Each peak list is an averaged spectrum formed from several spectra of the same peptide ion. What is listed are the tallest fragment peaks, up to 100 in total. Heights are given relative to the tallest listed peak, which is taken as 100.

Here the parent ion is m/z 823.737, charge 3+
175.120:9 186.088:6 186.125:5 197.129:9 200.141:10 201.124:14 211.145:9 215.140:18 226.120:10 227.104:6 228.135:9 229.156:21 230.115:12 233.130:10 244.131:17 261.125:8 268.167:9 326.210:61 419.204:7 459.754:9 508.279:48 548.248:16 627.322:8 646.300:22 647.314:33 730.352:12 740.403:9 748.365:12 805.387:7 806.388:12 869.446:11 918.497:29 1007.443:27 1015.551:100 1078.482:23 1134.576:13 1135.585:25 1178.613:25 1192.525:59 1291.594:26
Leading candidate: Q[Gln->pyro-Glu]LGHEVTGSDANVYPPMSTLLEK
Match confidence: secure
Matched intensity: 68% | Source protein: UDP-N-acetylmuramate--L-alanyl-gamma-D-glutamyl-meso-2,6-diaminoheptandioate ligase (mpl, P37773) | Species: Escherichia coli | Order not shown by the fragments: Q1-H4, S9-D10, P16-K23
Annotation:
m/z 918.497: y8
m/z 459.754: y8++
m/z 1015.551: y9
m/z 508.279: y9++
m/z 1178.613: y10
m/z 419.204: b4
m/z 548.248: b5
m/z 647.314: b6
m/z 748.365: b7
m/z 805.387: b8
m/z 1007.443: b10
m/z 1078.482: b11
m/z 1192.525: b12
m/z 1291.594: b13
m/z 646.300: b13++
m/z 730.352: b7-H2O
m/z 197.129: a2
m/z 186.088: internal AN
m/z 201.124: internal VT
m/z 215.140: internal TL
m/z 233.130: internal YP-CO
m/z 261.125: internal YP
m/z 627.322: internal PPMSTL

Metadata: The origin of the sample is Escherichia coli. The data were collected using HCD fragmentation.